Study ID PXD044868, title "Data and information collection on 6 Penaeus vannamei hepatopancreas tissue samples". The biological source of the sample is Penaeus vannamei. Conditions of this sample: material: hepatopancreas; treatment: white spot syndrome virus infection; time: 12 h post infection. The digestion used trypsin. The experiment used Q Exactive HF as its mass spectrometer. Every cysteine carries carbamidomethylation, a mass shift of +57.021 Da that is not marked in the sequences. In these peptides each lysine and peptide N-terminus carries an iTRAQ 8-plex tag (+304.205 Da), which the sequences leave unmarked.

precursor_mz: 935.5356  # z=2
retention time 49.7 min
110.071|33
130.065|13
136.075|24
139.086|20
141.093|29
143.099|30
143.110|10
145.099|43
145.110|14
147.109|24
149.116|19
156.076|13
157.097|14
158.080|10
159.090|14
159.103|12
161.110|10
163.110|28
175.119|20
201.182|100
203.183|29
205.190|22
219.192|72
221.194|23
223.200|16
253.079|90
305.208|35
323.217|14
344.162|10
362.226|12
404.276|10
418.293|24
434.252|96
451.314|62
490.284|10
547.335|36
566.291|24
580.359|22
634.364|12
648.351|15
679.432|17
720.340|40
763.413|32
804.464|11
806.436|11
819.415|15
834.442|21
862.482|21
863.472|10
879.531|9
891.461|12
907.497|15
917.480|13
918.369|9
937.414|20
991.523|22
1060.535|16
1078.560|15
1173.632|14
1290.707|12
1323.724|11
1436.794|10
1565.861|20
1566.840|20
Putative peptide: EISEVESLVEK
Estimated confidence: 99%
Modified residues: only the fixed ones | Molecular formula: C68[13C]14H140N18[15N]2O28 | Calculated monoisotopic mass: 1869.0556 Da | Mass error: +0.5 ppm | Intensity explained: 27% | Cleavages seen: 10 of 10 | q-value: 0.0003 | Protein's organism: Penaeus vannamei | Measured neutral mass: 1869.057 Da | Residues the ladder does not order: none
Fragment ions:
mz,ion
451.314,y(1)
580.359,y(2)
679.432,y(3)
879.531,y(5)
1323.724,y(9)
1436.794,y(10)
434.252,b(1)
547.335,b(2)
634.364,b(3)
763.413,b(4)
862.482,b(5)
991.523,b(6)
1078.560,b(7)
1290.707,b(9)
1060.535,b(7)-H2O
1173.632,b(8)-H2O